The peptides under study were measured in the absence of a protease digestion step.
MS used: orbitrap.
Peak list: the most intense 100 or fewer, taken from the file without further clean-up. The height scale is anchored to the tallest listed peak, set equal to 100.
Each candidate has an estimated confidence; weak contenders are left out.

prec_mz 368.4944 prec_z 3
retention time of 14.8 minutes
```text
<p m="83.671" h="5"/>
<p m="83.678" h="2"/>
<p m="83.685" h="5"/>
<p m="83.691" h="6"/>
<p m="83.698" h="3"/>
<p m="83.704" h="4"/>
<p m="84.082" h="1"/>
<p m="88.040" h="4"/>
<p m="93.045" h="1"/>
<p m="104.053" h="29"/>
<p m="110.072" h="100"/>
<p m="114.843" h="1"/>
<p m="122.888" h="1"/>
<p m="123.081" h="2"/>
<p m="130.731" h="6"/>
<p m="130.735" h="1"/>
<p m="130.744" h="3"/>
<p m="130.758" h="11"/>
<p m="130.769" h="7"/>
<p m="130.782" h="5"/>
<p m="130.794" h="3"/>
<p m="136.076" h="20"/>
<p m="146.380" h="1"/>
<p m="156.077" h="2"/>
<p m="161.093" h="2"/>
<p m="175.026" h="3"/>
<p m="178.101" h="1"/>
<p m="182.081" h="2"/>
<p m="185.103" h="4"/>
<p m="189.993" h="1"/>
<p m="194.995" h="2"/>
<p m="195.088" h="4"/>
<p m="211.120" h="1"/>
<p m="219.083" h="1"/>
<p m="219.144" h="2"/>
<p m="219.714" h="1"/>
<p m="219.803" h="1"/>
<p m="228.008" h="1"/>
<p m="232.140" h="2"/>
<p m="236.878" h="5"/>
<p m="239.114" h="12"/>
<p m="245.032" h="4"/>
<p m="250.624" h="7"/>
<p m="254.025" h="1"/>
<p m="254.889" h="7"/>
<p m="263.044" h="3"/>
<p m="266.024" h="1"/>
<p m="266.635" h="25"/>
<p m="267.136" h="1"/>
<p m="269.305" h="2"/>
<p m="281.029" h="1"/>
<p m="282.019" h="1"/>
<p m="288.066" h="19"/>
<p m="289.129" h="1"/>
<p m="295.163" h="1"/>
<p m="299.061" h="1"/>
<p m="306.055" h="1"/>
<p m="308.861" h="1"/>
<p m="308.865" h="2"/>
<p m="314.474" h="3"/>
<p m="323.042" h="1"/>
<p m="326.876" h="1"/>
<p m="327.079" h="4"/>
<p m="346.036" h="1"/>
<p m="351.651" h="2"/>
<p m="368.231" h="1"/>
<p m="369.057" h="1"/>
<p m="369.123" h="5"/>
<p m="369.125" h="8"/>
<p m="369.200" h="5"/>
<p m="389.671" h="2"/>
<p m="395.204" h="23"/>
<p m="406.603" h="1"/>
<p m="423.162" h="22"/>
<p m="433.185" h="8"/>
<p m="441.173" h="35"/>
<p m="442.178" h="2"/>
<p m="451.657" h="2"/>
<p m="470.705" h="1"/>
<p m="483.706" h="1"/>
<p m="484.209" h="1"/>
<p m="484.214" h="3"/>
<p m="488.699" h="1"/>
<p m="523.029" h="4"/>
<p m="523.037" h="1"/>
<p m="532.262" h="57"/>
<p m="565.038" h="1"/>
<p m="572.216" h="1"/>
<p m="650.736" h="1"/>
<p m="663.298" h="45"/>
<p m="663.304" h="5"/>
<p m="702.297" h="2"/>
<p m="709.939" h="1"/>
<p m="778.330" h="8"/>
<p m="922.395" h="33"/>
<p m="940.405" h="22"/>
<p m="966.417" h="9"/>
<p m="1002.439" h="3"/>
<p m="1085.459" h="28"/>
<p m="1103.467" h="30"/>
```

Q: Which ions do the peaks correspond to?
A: 182.081 y1, 395.204 y3, 532.262 y4, 266.635 y4 2+, 663.304 y5, 778.330 y6, 389.671 y6 2+, 966.417 y8, 483.706 y8 2+, 239.114 b2, 441.173 b4, 572.216 b5, 922.395 b8, 423.162 b4-H2O, 211.120 a2, 1103.467 prec, 88.040 D immonium, 104.053 M immonium, 110.072 H immonium, 136.076 Y immonium, 267.136 y4 2+ M+1, 442.178 b4 M+1, 484.209 y8 2+ M+1

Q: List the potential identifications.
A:
* HTSDMHRGY (99%)

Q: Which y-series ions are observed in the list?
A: y1, y3, y4, y5, y6 and y8.